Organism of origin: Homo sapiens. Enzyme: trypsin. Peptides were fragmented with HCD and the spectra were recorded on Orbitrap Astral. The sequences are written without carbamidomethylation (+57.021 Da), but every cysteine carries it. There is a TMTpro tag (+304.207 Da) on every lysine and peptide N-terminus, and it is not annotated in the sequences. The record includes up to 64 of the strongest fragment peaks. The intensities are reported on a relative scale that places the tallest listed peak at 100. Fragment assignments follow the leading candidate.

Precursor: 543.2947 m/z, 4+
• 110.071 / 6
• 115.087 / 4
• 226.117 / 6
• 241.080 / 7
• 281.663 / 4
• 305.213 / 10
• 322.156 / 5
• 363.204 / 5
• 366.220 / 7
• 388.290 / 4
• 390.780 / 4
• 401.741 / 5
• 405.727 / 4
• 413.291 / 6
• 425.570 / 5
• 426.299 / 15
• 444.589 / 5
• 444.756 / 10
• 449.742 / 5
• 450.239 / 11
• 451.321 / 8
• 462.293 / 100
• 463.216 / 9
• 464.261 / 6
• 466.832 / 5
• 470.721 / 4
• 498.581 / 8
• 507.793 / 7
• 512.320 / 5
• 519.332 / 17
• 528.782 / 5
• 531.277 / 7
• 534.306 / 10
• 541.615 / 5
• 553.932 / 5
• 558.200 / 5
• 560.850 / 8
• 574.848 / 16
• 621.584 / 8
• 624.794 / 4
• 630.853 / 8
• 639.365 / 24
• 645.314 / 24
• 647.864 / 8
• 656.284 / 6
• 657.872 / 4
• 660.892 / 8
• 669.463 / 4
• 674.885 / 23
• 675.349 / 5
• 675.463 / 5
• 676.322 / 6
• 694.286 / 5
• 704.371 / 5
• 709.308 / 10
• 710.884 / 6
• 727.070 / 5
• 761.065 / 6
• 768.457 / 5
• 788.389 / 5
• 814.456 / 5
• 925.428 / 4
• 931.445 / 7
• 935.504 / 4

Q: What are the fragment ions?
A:
305.21 whole tag
322.16 y2
462.29 b3++
574.85 b5++
630.85 b6-NH3++
639.37 b6++
645.31 y5-CH4SO
674.89 b7++
709.31 y5

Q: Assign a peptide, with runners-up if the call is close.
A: KADPQEAINCLM(+15.99)R [0.95]

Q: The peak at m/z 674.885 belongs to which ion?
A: Ion: b7++. m/z: 674.885. Corresponds to the first 7 residues (KADPQEA), charge 2+.

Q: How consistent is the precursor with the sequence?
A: The calculated m/z is 543.2956, so the error is -1.6 ppm.